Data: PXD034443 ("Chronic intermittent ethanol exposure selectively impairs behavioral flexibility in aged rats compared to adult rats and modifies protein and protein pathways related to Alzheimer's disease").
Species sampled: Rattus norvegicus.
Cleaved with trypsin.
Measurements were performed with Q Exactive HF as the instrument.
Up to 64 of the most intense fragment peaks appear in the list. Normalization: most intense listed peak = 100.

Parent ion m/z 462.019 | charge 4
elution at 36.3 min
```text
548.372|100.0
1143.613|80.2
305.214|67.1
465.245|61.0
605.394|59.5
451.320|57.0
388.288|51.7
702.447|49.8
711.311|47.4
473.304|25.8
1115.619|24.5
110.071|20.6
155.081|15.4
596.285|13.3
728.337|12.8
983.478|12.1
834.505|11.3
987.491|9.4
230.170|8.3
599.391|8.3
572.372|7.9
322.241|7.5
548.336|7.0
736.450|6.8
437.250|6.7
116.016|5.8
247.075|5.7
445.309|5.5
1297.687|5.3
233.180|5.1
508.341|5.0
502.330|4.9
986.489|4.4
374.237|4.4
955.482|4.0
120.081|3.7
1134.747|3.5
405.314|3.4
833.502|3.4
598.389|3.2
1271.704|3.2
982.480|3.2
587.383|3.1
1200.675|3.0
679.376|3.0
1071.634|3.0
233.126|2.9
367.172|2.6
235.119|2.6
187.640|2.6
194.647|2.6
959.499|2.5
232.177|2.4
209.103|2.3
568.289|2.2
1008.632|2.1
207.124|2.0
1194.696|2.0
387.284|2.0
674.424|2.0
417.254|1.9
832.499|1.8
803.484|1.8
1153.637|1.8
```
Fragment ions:
mz,ion
451.320,y1 +K[TMTpro]
548.372,y2 +P
605.394,y3 +G
702.447,y4 +P
1134.747,y5 +K[TMTpro]
465.245,b1 +[TMTpro]-C[Carbamidomethyl]
596.285,b2 +M
711.311,b3 +D
1143.613,b4 +K[TMTpro]
1297.687,b6 +PG
587.383,y3-H2O
437.250,a1
568.289,a2
1115.619,a4
155.081,int PG
247.075,int MD
548.336,int DK[TMTpro]
679.376,int MDK[TMTpro]
305.214,cleaved tag
Possible peptides:
* [TMTpro]-C[Carbamidomethyl]MDK[TMTpro]PGPK[TMTpro] | 99%
PTMs: a TMTpro tag on the N-terminus, carbamidomethylation on C1, a TMTpro tag on K4 and a TMTpro tag on K8
Elemental formula: C62[13C]21H140N14[15N]6O21S2
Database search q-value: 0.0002
Order not fixed by the main ion series: none